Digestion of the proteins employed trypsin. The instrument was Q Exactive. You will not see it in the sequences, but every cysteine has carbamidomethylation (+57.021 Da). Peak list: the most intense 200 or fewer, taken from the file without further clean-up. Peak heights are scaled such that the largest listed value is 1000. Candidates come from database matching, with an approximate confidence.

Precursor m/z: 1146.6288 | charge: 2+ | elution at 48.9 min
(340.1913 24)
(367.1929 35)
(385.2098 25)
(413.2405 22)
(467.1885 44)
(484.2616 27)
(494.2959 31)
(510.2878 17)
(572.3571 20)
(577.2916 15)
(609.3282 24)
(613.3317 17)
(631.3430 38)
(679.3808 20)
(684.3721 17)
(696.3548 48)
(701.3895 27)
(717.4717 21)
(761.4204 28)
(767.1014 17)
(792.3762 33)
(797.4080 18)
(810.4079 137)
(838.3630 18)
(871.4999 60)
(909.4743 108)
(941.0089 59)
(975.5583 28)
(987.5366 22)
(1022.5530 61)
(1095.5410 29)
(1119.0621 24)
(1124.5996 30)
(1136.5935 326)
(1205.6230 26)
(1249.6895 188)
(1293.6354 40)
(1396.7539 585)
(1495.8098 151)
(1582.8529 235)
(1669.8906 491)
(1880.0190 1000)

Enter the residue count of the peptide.
Residue count: 21.

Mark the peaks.
y4: 494.2959
y5 +D: 609.3282
y6 +S: 696.3548
y7 +N: 810.4079
y8 +V: 909.4743
y9 +L: 1022.5530
y10 +N: 1136.5935
y11 +I: 1249.6895
y12 +F: 1396.7539
y13 +V: 1495.8098
y14 +S: 1582.8529
y15 +S: 1669.8906
y17 +PI: 1880.0190
b4: 413.2405
b5 +P: 510.2878
y7-H2O: 792.3762
int(PISS): 385.2098
int(PISSVF): 631.3430

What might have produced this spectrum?
GIIEPISSVFINLVNSDYIAK
How sure: 0.99
Not ruled out: none

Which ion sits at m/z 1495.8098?
m/z 1495.8098 is assigned as y13, that is, the last 13 residues (VFINLVNSDYIAK), charge 1+.

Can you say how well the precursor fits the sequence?
Calculated m/z: 1146.6279; error: +0.8 ppm.

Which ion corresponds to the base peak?
The peak at m/z 1880.0190 is y17: the last 17 residues (PISSVFINLVNSDYIAK), charge 1+.